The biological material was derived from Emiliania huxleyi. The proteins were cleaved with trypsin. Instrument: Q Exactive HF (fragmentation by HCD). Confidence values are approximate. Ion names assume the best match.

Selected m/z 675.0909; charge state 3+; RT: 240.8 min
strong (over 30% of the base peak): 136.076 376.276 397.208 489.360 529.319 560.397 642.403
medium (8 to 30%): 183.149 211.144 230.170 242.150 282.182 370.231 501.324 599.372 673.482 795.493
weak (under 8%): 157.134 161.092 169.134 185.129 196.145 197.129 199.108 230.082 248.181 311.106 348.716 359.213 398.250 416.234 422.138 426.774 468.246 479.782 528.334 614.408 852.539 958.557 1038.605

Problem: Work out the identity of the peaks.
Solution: 376.276 -> y(1) +K[TMT6plex], 489.360 -> y(2) +I, 560.397 -> y(3) +A, 673.482 -> y(4) +L, 359.213 -> b(1) +[TMT6plex]-E, 416.234 -> b(2) +G, 529.319 -> b(3) +L, 642.403 -> b(4) +L, 852.539 -> b(6) +PL, 1038.605 -> b(8) +AD, 501.324 -> a(3), 614.408 -> a(4), 157.134 -> int LA-28, 183.149 -> int LP-28, 185.129 -> int LA, 211.144 -> int LP, 242.150 -> int LQ, 282.182 -> int PLA, 397.208 -> int PLAD, 468.246 -> int PLADA, 230.170 -> cleaved tag

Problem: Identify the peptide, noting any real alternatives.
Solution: [TMT6plex]-EGLLPLADALQLAIK[TMT6plex]
How sure: very strong, 99%

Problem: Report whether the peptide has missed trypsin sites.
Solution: No.